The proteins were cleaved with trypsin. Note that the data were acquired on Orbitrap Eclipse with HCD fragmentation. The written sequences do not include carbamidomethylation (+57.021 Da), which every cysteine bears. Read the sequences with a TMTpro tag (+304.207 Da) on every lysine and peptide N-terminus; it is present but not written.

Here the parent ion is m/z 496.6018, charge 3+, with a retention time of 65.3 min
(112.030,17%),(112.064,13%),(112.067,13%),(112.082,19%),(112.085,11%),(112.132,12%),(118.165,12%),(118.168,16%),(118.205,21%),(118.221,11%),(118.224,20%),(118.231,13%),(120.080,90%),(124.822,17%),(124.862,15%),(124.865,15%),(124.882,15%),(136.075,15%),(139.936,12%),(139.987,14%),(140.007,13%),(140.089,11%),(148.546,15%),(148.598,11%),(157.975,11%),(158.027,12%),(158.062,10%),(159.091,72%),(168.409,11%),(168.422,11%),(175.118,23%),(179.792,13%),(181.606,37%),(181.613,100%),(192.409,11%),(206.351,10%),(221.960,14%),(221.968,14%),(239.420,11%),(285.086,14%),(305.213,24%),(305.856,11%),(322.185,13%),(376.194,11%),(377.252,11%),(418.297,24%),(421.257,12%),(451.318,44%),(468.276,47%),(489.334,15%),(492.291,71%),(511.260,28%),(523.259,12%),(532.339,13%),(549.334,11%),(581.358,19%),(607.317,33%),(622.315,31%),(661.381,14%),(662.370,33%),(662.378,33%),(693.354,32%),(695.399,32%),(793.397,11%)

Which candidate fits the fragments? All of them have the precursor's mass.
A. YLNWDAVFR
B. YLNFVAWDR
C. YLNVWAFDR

Candidate A, YLNWDAVFR. The counts of b and y ions that match are 9 for A, 5 for B and 5 for C.

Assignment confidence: 99%
Peak identities: 112.085 = immonium R-NH3, 120.080 = immonium F, 136.075 = immonium Y, 159.091 = immonium W, 175.118 = y1, 305.213 = whole tag, 322.185 = y2, 421.257 = y3, 468.276 = b1, 492.291 = y4, 581.358 = b2, 607.317 = y5, 695.399 = b3, 793.397 = y6